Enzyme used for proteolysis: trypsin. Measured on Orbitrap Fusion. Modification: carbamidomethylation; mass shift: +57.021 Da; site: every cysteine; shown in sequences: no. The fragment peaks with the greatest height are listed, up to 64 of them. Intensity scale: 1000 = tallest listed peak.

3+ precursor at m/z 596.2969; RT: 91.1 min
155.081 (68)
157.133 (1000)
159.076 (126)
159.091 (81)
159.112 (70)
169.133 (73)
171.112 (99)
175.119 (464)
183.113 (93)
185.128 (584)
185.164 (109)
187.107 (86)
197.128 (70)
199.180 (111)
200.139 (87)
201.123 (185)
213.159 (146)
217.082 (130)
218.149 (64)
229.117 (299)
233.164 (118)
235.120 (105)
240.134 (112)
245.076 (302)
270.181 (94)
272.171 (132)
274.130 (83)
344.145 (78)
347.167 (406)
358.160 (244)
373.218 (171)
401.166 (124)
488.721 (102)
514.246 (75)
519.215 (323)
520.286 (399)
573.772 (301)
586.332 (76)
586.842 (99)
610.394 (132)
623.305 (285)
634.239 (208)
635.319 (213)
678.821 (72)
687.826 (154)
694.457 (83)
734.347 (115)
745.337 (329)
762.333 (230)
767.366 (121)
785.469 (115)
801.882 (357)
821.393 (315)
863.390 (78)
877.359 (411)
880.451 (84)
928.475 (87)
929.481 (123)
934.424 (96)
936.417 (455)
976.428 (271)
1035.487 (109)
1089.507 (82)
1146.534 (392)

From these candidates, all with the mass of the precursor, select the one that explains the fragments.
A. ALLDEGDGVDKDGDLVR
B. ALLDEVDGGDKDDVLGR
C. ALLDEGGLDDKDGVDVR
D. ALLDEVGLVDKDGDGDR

Candidate D: ALLDEVGLVDKDGDGDR.

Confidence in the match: 99%
Annotated peaks: {"y1": 175.119, "y3": 347.167, "y5": 519.215, "y6": 634.239, "y7": 762.333, "y8": 877.359, "y9": 976.428, "y9++": 488.721, "y10": 1089.507, "y11": 1146.534, "y11++": 573.772, "y12++": 623.305, "y13++": 687.826, "y14++": 745.337, "y15++": 801.882, "b2": 185.128, "y13-H2O++": 678.821, "a2": 157.133, "internal-GL": 171.112, "internal-LV-CO": 185.164, "internal-LD-CO": 201.123, "internal-LV": 213.159, "internal-DE-CO": 217.082, "internal-LD": 229.117, "internal-DE": 245.076, "internal-VGL": 270.181, "internal-DEV": 344.145, "internal-LDE": 358.160, "internal-DEVG": 401.166}
Further peaks fit a co-eluting peptide: ASVDWDFPTR/2 at m/z 597.28, with b2 159.076, y3 373.218, y4 520.286, y6 821.393, y7 936.417, y8 1035.487